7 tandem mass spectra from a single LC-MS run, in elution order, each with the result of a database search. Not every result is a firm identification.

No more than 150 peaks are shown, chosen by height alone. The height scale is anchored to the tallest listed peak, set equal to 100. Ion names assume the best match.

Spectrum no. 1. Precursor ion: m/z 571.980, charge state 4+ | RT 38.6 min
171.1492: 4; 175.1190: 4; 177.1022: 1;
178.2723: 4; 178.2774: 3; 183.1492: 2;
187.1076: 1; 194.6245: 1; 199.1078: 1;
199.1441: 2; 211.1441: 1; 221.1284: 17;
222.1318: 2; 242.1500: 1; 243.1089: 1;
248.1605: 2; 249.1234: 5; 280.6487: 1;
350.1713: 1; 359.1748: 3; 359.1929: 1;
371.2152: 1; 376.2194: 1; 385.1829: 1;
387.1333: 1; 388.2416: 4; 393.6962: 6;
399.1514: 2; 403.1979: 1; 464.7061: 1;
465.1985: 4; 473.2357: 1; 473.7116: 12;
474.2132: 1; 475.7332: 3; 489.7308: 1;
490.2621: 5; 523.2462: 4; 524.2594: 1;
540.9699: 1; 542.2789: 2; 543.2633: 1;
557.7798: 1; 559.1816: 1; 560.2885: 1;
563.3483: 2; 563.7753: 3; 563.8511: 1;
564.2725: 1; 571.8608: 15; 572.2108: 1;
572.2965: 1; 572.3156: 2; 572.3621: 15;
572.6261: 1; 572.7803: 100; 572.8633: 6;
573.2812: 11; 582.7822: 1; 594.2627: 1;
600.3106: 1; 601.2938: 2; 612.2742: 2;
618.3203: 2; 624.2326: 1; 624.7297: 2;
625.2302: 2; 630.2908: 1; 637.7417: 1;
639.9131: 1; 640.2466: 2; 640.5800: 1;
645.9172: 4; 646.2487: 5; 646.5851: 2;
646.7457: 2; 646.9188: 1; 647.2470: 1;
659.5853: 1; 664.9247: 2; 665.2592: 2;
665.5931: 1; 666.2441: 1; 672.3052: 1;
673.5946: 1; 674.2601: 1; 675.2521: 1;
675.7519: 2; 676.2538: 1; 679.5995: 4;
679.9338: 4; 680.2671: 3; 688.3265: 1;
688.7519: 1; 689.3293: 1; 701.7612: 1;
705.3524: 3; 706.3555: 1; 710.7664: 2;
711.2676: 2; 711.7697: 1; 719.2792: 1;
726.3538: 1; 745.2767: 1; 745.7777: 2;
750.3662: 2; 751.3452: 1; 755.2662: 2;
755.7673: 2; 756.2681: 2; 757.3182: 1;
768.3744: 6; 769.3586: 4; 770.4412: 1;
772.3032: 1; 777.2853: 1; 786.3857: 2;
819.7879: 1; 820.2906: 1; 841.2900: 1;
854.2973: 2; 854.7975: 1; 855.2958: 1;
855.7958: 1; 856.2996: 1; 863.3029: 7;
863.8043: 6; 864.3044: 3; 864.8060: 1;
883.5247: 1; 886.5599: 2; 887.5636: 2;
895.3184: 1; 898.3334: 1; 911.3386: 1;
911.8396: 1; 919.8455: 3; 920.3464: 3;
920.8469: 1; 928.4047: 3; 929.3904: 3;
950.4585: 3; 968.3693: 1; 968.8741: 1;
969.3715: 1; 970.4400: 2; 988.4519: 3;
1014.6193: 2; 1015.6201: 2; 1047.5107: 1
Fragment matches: 248.1605 = y2+, 376.2194 = y3+, 490.2621 = y4+, 618.3203 = y5+, 705.3524 = y6+, 624.7297 = y10++, 675.2521 = y11++, 755.2662 = y12++, 819.7879 = y13++, 863.3029 = y14++, 919.8455 = y15++, 968.3693 = y16++, 249.1234 = b2+, 350.1713 = b3+, 359.1929 = y3-NH3+, 473.2357 = y4-NH3+, 600.3106 = y5-H2O+, 601.2938 = y5-NH3+, 688.3265 = y6-NH3+, 666.2441 = y11-H2O++, 854.2973 = y14-H2O++, 911.3386 = y15-NH3++, 221.1284 = a2+, 222.1318 = a2+ isotope, 625.2302 = y10++ isotope, 675.7519 = y11++ isotope, 676.2538 = y11++ 2nd isotope, 689.3293 = y6-NH3+ isotope, 706.3555 = y6+ isotope, 755.7673 = y12++ isotope, 756.2681 = y12++ 2nd isotope, 820.2906 = y13++ isotope, 854.7975 = y14-H2O++ isotope, 855.2958 = y14-H2O++ 2nd isotope, 855.7958 = y14-H2O++ 3rd isotope, 863.8043 = y14++ isotope, 864.3044 = y14++ 2nd isotope, 864.8060 = y14++ 3rd isotope, 911.8396 = y15-NH3++ isotope, 920.3464 = y15++ isotope, 920.8469 = y15++ 2nd isotope, 968.8741 = y16++ isotope, 969.3715 = y16++ 2nd isotope
Proposed peptide: TFTPLSEC[+57.0215]TSEEC[+57.0215]SQNQTK + a calcium ion in place of two protons (+37.947 Da) (site open)
Posterior probability: 0.90

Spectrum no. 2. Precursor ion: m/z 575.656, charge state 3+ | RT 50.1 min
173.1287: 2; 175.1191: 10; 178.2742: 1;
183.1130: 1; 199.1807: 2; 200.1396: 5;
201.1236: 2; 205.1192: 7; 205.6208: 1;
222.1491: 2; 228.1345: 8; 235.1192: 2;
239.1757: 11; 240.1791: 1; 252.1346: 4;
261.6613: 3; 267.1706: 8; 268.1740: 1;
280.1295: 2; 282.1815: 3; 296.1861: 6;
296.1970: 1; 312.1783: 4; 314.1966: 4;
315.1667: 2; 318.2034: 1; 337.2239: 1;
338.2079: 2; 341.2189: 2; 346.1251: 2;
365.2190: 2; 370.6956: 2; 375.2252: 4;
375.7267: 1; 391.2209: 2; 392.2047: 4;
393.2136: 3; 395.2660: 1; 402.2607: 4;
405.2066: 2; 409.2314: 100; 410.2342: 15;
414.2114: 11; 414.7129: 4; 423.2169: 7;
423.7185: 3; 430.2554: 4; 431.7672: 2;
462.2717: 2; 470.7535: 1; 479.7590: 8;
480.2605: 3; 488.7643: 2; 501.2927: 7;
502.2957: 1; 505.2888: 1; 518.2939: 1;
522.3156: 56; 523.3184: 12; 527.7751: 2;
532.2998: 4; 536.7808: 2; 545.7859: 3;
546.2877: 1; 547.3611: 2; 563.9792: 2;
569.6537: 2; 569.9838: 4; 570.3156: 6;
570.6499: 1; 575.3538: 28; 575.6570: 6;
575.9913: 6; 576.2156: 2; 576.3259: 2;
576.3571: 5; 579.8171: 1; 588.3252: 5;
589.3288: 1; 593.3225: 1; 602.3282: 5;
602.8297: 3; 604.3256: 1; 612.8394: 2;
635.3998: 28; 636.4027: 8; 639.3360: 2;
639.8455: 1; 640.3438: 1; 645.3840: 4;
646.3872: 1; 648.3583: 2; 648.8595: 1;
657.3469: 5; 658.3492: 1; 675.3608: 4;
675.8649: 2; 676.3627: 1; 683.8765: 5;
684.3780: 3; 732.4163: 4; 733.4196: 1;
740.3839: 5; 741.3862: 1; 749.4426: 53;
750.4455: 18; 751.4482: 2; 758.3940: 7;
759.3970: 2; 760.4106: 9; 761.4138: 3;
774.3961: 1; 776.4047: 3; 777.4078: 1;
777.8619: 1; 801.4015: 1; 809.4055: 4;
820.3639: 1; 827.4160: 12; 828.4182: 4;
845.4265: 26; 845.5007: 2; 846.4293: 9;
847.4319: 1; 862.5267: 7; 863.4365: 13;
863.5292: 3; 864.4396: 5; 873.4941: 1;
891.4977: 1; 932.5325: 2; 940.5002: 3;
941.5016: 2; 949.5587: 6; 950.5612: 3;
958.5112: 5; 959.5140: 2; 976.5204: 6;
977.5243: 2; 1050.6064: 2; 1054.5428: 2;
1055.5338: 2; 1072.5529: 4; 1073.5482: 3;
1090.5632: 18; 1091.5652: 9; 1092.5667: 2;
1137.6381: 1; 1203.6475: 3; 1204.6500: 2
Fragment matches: -
Proposed peptide: not identified

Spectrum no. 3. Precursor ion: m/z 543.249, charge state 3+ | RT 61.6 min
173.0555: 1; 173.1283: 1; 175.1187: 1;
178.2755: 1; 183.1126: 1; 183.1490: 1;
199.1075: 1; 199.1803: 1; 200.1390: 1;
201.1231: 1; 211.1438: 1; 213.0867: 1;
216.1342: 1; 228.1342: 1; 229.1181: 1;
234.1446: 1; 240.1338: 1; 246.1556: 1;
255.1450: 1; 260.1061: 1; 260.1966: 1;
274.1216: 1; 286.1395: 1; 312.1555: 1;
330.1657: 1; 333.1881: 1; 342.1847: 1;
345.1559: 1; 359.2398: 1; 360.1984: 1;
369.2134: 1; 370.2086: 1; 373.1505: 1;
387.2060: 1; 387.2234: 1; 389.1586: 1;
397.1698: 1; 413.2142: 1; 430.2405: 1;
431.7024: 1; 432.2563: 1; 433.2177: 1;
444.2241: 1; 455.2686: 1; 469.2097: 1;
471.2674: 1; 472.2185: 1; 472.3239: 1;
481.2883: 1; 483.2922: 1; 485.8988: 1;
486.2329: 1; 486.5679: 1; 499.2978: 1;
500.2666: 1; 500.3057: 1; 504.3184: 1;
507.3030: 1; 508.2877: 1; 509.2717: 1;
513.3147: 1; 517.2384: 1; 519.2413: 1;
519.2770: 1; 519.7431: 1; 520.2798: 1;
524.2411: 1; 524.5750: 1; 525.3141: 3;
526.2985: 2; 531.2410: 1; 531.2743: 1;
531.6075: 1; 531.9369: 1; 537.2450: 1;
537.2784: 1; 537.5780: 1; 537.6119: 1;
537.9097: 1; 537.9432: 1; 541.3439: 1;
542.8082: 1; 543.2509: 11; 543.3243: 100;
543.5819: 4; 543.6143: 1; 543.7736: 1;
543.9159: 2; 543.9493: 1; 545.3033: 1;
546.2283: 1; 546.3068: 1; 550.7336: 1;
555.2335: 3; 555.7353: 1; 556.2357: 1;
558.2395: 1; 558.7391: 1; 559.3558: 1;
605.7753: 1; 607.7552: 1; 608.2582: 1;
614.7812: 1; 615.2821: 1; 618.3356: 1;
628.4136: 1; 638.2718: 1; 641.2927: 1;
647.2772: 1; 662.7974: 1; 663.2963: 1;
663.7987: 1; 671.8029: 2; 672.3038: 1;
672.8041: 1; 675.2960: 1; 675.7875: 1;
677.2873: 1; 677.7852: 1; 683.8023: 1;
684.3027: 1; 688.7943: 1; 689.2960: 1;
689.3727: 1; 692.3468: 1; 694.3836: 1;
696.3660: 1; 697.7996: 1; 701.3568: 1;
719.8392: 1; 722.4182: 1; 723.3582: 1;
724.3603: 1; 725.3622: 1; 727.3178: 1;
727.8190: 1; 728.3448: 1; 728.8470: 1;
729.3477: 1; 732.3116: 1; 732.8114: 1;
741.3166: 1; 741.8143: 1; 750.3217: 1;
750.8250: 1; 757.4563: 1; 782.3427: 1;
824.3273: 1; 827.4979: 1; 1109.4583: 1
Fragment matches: 234.1446 = y2+, 519.2770 = y5+, 558.2395 = y10++, 614.7812 = y11++, 671.8029 = y12++, 728.3448 = y13++, 485.8988 = y13+++, 524.2411 = y14+++, 173.0555 = b2+, 286.1395 = b3+, 1109.4583 = b10+, 216.1342 = y2-H2O+, 605.7753 = y11-H2O++, 662.7974 = y12-H2O++, 537.2450 = prec-H2O+++, 537.5780 = prec-NH3+++, 543.2509 = prec+++, 486.2329 = y13+++ isotope, 486.5679 = y13+++ 2nd isotope, 520.2798 = y5+ isotope, 524.5750 = y14+++ isotope, 537.9097 = prec-NH3+++ isotope, 543.5819 = prec+++ isotope, 543.9159 = prec+++ 2nd isotope, 558.7391 = y10++ isotope, 615.2821 = y11++ isotope, 663.2963 = y12-H2O++ isotope, 663.7987 = y12-H2O++ 2nd isotope, 672.3038 = y12++ isotope, 672.8041 = y12++ 2nd isotope, 728.8470 = y13++ isotope, 729.3477 = y13++ 2nd isotope
Proposed peptide: GDINILLC[+57.0215]GDPSTSK, carrying a calcium ion in place of two protons (+37.947 Da) at an undetermined site
Posterior probability: 0.25

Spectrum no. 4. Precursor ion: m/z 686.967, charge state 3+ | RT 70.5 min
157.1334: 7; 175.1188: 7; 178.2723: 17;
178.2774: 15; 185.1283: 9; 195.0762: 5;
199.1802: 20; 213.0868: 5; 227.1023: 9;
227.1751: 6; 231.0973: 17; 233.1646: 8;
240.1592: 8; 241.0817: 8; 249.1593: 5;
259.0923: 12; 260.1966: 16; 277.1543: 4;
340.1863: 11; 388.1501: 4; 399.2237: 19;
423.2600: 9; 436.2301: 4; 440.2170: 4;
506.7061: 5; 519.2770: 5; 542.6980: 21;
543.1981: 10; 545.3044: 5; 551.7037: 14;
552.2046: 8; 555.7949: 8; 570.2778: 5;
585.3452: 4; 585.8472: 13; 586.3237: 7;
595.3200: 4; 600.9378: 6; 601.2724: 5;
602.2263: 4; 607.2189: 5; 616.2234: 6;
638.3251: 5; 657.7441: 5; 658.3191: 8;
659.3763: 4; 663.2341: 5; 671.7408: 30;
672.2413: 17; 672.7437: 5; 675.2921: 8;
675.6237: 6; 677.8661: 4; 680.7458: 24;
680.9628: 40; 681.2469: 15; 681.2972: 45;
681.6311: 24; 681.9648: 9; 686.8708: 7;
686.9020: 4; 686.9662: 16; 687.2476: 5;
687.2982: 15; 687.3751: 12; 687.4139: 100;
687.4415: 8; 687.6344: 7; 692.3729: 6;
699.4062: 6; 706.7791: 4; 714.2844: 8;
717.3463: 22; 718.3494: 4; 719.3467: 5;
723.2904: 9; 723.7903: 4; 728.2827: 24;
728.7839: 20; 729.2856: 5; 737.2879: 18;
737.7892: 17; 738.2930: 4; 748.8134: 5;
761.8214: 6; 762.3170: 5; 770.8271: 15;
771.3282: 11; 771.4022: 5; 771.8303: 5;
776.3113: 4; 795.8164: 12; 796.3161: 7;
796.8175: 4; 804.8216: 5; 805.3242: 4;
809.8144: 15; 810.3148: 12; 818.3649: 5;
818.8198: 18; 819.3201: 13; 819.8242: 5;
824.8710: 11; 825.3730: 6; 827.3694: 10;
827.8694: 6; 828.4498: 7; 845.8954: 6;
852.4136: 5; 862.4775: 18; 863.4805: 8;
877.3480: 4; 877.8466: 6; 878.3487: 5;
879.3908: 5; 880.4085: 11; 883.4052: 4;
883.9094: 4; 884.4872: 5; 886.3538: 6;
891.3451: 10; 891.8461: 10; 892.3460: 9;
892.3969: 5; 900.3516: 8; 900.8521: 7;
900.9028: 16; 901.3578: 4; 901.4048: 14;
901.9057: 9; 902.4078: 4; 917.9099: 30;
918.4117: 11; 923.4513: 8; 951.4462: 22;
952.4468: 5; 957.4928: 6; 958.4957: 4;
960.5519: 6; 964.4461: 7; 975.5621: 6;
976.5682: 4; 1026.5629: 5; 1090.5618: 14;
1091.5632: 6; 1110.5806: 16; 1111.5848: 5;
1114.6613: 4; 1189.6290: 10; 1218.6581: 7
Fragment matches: 260.1966 = y2+, 423.2600 = y3+, 586.3237 = y4+, 699.4062 = y5+, 828.4498 = y6+, 957.4928 = y7+, 770.8271 = y12++, 827.3694 = y13++, 900.9028 = y14++, 600.9378 = y14+++, 259.0923 = b2+, 761.8214 = y12-H2O++, 818.3649 = y13-H2O++, 892.3969 = y14-NH3++, 241.0817 = b2-H2O+, 388.1501 = b3-H2O+, 231.0973 = a2+, 680.9628 = prec-H2O+++, 686.9662 = prec+++, 440.2170 = int. LYY, 601.2724 = y14+++ isotope, 681.2972 = prec-H2O+++ isotope, 681.6311 = prec-H2O+++ 2nd isotope, 681.9648 = prec-H2O+++ 3rd isotope, 687.2982 = prec+++ isotope, 762.3170 = y12-H2O++ isotope, 771.3282 = y12++ isotope, 771.8303 = y12++ 2nd isotope, 827.8694 = y13++ isotope, 901.4048 = y14++ isotope, 901.9057 = y14++ 2nd isotope, 902.4078 = y14++ 3rd isotope, 958.4957 = y7+ isotope
Proposed peptide: EEFINNTTDEELYYIK plus a calcium ion in place of two protons (+37.947 Da), site not determined
Posterior probability: 0.90

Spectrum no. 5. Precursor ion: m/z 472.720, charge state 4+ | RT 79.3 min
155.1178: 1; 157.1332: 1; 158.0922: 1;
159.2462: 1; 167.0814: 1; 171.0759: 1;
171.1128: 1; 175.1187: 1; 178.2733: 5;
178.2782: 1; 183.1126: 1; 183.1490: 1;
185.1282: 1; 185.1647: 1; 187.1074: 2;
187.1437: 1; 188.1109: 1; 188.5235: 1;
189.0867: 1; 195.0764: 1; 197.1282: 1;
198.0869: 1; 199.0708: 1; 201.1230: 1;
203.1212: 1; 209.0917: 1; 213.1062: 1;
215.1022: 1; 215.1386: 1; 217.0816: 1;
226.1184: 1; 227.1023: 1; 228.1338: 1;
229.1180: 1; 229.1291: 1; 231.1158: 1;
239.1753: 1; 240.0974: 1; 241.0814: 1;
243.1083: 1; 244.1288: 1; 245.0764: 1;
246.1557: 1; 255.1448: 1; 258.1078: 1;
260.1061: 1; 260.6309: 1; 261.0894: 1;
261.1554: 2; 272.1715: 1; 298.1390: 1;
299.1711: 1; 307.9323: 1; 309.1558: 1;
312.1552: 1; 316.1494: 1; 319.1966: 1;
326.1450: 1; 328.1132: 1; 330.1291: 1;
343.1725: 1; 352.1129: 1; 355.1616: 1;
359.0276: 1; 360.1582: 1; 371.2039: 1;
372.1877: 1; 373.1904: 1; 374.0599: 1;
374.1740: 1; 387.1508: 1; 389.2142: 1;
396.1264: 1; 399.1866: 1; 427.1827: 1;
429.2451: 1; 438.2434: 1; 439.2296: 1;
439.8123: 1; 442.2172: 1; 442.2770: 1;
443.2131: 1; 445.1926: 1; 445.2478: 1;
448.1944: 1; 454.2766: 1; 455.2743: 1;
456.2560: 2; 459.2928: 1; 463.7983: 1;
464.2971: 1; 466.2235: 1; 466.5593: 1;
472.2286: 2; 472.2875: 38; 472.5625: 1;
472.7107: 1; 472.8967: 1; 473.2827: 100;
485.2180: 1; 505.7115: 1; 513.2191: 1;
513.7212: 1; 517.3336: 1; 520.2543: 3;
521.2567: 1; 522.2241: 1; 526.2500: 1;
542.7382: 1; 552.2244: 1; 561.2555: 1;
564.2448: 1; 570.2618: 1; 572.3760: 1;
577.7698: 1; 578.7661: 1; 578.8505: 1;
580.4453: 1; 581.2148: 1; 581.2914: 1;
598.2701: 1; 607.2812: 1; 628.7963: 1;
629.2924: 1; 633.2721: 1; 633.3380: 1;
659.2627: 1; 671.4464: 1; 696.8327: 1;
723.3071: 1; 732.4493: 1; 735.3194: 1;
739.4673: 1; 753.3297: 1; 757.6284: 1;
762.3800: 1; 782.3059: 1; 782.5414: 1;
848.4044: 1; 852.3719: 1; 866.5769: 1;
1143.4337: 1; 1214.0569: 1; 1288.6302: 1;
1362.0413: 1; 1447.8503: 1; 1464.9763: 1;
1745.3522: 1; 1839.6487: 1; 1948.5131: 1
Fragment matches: 261.1554 = y2+, 389.2142 = y3+, 520.2543 = y4+, 260.6309 = y4++, 633.3380 = y5+, 762.3800 = y6+, 522.2241 = y8++, 578.7661 = y9++, 629.2924 = y10++, 229.1180 = b2+, 443.2131 = b4+, 244.1288 = y2-NH3+, 371.2039 = y3-H2O+, 372.1877 = y3-NH3+, 513.2191 = y8-H2O++, 526.2500 = b5-H2O+, 201.1230 = a2+, 298.1390 = int. VDT-H2O, 316.1494 = int. VDT, 330.1291 = int. DVD, 373.1904 = int. LMQ, 374.1740 = int. ELM, 513.7212 = y8-H2O++ isotope, 521.2567 = y4+ isotope
Proposed peptide: LDVDTSTIEQELMQNK plus an aluminium ion in place of three protons (+23.958 Da), site not determined
Posterior probability: 0.90

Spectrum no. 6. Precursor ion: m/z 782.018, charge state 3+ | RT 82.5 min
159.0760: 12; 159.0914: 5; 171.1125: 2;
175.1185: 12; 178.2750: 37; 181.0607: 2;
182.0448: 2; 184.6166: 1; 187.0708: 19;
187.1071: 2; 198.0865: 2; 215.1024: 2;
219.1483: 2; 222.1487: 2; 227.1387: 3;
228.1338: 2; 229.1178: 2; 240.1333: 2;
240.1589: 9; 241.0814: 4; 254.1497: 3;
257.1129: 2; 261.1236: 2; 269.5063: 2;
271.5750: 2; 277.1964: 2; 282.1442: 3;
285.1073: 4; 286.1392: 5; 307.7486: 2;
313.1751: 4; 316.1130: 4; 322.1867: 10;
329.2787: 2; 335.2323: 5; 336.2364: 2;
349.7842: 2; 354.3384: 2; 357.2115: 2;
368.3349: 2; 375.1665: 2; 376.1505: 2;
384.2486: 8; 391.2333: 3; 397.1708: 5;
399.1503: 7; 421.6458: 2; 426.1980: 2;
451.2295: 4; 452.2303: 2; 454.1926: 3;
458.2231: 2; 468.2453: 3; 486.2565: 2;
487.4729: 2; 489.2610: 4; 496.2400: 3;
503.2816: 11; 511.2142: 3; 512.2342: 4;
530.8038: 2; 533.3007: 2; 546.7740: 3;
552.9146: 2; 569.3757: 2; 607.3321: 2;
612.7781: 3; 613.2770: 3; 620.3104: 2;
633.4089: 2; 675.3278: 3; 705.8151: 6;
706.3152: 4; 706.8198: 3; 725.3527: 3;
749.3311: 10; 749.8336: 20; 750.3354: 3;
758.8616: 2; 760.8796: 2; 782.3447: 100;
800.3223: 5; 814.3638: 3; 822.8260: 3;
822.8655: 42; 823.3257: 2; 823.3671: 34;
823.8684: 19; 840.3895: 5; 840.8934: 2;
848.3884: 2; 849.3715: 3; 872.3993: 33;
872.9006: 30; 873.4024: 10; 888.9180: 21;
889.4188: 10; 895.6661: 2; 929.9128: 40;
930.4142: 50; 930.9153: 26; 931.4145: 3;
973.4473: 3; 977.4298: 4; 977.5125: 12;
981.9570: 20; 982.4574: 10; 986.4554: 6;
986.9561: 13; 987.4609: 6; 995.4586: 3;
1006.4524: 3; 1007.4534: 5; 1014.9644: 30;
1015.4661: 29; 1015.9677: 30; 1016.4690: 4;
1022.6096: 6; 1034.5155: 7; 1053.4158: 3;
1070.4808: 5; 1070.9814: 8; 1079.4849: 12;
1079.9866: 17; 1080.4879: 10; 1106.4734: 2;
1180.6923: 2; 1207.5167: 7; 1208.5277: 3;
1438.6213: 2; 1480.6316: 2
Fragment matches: 175.1185 = y1+, 322.1867 = y2+, 451.2295 = y3+, 607.3321 = y4+, 612.7781 = y9++, 705.8151 = y10++, 749.3311 = y11++, 822.8655 = y12++, 872.3993 = y13++, 929.9128 = y14++, 986.4554 = y15++, 1014.9644 = y16++, 1079.4849 = y17++, 187.0708 = b2+, 316.1130 = b3+, 848.3884 = y6-NH3+, 977.4298 = y7-NH3+, 1106.4734 = y8-NH3+, 1207.5167 = y9-NH3+, 1480.6316 = y11-NH3+, 1006.4524 = y16-NH3++, 1070.4808 = y17-H2O++, 1070.9814 = y17-NH3++, 159.0760 = a2+, 171.1125 = int. GL, 187.1071 = int. DV-CO, 215.1024 = int. DV, 229.1178 = int. LD, 286.1392 = int. GLD, 375.1665 = int. SWT, 159.0914 = imm(W), 452.2303 = y3+ isotope, 613.2770 = y9++ isotope, 706.3152 = y10++ isotope, 706.8198 = y10++ 2nd isotope, 823.3671 = y12++ isotope, 823.8684 = y12++ 2nd isotope, 872.9006 = y13++ isotope, 873.4024 = y13++ 2nd isotope, 930.4142 = y14++ isotope, 930.9153 = y14++ 2nd isotope, 931.4145 = y14++ 3rd isotope, 986.9561 = y15++ isotope, 987.4609 = y15++ 2nd isotope, 1015.4661 = y16++ isotope, 1015.9677 = y16++ 2nd isotope, 1016.4690 = y16++ 3rd isotope, 1079.9866 = y17++ isotope, 1080.4879 = y17++ 2nd isotope, 1208.5277 = y9-NH3+ isotope
Proposed peptide: GEEGLDVFSWTEEEEREFR
Posterior probability: 0.99
Monoisotopic mass: 2343.0291 Da; Intensity explained: 56%; Residues whose order the peaks leave open: G1-E2, T11-E15

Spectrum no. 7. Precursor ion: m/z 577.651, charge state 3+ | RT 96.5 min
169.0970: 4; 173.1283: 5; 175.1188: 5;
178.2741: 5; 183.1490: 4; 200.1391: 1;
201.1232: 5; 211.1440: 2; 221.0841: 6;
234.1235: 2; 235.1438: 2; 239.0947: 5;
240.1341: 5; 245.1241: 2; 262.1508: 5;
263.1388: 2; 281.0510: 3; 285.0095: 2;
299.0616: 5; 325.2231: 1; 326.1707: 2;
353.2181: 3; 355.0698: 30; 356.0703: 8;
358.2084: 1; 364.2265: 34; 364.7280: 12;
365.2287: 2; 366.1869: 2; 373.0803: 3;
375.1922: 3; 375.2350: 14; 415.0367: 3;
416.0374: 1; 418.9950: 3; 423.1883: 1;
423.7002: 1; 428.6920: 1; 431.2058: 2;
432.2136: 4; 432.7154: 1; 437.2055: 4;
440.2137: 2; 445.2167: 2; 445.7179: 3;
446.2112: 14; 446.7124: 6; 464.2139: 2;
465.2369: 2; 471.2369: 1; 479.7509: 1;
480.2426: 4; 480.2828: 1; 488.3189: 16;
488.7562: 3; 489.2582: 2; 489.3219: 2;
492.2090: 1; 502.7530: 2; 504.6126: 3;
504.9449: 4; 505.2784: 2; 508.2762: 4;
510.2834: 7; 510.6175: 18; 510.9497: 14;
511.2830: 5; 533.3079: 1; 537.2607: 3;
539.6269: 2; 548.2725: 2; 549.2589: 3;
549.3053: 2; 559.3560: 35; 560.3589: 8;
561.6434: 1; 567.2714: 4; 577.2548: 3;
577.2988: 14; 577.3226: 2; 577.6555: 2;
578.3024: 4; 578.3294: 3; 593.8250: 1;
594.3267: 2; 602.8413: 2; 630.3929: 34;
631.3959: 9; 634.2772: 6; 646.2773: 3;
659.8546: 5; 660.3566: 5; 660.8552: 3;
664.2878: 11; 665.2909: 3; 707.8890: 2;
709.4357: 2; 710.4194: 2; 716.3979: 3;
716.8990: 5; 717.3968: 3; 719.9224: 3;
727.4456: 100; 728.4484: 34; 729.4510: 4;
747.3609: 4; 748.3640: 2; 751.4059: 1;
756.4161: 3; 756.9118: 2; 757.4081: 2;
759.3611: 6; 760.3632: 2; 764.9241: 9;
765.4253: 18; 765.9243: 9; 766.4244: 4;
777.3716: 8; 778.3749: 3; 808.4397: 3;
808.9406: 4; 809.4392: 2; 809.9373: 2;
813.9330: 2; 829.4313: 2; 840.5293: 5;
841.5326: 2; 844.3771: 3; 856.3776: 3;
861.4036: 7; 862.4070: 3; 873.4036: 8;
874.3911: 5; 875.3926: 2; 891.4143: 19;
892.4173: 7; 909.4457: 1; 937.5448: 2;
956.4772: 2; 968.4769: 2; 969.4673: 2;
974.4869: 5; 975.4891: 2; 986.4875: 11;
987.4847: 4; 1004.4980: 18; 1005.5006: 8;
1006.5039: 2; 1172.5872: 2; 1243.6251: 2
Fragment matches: 175.1188 = y1+, 262.1508 = y2+, 375.2350 = y3+, 488.3189 = y4+, 559.3560 = y5+, 630.3929 = y6+, 727.4456 = y7+, 364.2265 = y7++, 840.5293 = y8+, 201.1232 = b2+, 664.2878 = b6+, 777.3716 = b7+, 891.4143 = b8+, 1004.4980 = b9+, 1172.5872 = b11+, 1243.6251 = b12+, 245.1241 = y2-NH3+, 358.2084 = y3-NH3+, 709.4357 = y7-H2O+, 710.4194 = y7-NH3+, 937.5448 = y9-NH3+, 757.4081 = y14-NH3++, 646.2773 = b6-H2O+, 759.3611 = b7-H2O+, 873.4036 = b8-H2O+, 874.3911 = b8-NH3+, 986.4875 = b9-H2O+, 173.1283 = a2+, 169.0970 = int. PA, 183.1490 = int. PL-CO, 211.1440 = int. PL, 240.1341 = int. PAA, 353.2181 = int. LPAA, 577.2548 = int. PLD[+23.9581]NI, 364.7280 = y7++ isotope, 365.2287 = y7++ 2nd isotope, 489.3219 = y4+ isotope, 560.3589 = y5+ isotope, 631.3959 = y6+ isotope, 665.2909 = b6+ isotope, 728.4484 = y7+ isotope, 729.4510 = y7+ 2nd isotope, 760.3632 = b7-H2O+ isotope, 778.3749 = b7+ isotope, 841.5326 = y8+ isotope, 875.3926 = b8-NH3+ isotope, 892.4173 = b8+ isotope, 987.4847 = b9-H2O+ isotope, 1005.5006 = b9+ isotope, 1006.5039 = b9+ 2nd isotope
Proposed peptide: LSPLDNINLPAALLSR with an aluminium ion in place of three protons (+23.958 Da); the site is not settled
Posterior probability: 0.90

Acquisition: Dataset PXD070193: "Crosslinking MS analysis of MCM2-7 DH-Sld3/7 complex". The biological material was derived from Saccharomyces cerevisiae. Crosslinking mass spectrometry was used to check the 3D organisation of the phosphorylated MCM2-7 double hexamer bound to Sld3-Sld7, especially the flexible Sld3/7 regions, in support of cryo-EM models. A single BS3-crosslinked preparation was digested and fractionated by size exclusion chromatography, and each fraction was analysed by LC-MS/MS, with some fractions injected twice. The sample: run type: fraction series; material: purified MCM2-7 double hexamer-Sld3/Sld7 protein complex; treatment: BS3 crosslinking; dose: 5 mM BS3; extract: tryptic peptides, size exclusion enriched crosslinked peptides; fraction: SEC fraction 10. The peptides result from digestion with trypsin. MS/MS acquired on Orbitrap Fusion Lumos.